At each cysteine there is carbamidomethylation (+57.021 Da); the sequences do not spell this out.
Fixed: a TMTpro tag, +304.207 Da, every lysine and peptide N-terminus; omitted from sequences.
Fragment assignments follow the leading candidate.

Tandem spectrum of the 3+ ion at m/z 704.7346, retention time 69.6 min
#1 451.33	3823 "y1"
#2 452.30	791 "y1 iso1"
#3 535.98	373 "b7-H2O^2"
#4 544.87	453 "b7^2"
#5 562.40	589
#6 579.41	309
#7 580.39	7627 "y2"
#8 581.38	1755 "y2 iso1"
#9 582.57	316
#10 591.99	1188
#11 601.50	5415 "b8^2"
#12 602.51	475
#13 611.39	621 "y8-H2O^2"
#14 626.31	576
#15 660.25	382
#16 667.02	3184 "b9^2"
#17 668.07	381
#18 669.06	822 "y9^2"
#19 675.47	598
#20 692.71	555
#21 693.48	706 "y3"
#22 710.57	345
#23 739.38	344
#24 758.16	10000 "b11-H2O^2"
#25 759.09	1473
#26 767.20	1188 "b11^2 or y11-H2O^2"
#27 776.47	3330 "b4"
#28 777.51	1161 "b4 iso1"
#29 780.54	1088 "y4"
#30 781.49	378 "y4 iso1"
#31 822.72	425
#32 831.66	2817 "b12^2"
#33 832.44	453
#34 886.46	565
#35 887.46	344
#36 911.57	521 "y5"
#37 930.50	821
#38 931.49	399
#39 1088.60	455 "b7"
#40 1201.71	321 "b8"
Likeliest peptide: EQLTPSQIMSLEK [firm]
Mods: only the fixed ones; Elemental formula: C80[13C]14H160N18[15N]4O29S; Intensity explained: 82%; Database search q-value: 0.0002; Protein's organism: Homo sapiens; Order not fixed by the main ion series: E1-T4, P5-Q7

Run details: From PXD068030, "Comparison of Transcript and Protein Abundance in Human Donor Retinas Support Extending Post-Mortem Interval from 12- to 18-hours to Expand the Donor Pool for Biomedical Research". Sample species: Homo sapiens. Retina punches were lysed in SDS/TEAB by bead beating and sonication, then S-Trap trypsin digested and TMTpro 16-plex labelled. The mixture was split into 20 online high-pH fractions, then run on low-pH 140-min RP LC on an Orbitrap Eclipse with SPS-MS3. The sample: material: retina (macular punch inferior to fovea); mixed in multiplex: post-mortem interval 12 h and 18 h, 7 donors; fraction: high pH fraction 27% acetonitrile. Proteins were proteolysed with trypsin. Measured on Orbitrap Eclipse (CID). Fragments were measured at unit resolution, so match them within 0.5 m/z.